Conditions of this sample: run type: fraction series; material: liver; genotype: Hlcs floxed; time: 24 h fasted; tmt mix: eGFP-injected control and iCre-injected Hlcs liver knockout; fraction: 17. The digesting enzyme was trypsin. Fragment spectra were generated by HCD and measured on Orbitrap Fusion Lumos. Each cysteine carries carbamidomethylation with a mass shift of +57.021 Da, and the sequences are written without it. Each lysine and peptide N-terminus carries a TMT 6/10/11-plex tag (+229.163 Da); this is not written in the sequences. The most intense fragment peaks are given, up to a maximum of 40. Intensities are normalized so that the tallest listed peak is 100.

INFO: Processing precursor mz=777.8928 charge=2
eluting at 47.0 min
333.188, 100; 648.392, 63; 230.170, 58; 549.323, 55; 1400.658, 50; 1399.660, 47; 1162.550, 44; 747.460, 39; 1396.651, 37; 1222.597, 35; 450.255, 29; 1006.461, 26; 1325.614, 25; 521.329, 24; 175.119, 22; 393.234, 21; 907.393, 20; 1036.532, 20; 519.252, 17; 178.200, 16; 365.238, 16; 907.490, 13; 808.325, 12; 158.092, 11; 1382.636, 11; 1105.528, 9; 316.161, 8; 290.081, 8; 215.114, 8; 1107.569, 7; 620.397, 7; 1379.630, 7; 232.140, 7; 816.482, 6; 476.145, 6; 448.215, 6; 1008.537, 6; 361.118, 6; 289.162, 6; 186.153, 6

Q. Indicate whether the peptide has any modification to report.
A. Modifications to report: none.

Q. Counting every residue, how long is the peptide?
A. The peptide has 12 residues.

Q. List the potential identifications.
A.
- YGVVVCEADTGR, 99%

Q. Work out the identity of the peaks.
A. 333.188 = y3; 648.392 = b4; 230.170 = intact tag; 549.323 = b3; 1162.550 = y11; 747.460 = b5; 1222.597 = b9; 450.255 = b2; 1006.461 = y9; 521.329 = a3; 175.119 = y1; 393.234 = b1; 907.393 = y8; 1036.532 = b7; 519.252 = y5; 365.238 = a1; 907.490 = b6; 808.325 = y7; 158.092 = y1-17; 1105.528 = y10; 316.161 = y3-17; 290.081 = int. CE; 215.114 = y2-17; 1107.569 = b8; 620.397 = a4; 232.140 = y2; 476.145 = int. CEAD; 448.215 = y4; 1008.537 = a7; 361.118 = int. CEA

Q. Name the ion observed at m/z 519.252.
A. Peak m/z 519.252 -> y5: the last 5 residues (ADTGR), charge 1+.

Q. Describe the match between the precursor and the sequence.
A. Theoretical m/z = 777.8928, thus error = 0.0 ppm.

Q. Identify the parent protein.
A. Mannose-1-phosphate guanylyltransferase catalytic subunit beta (Gmppb, Q8BTZ7), residues 144 to 155.

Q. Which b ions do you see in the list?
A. b1, b2, b3, b4, b5, b6, b7, b8 and b9.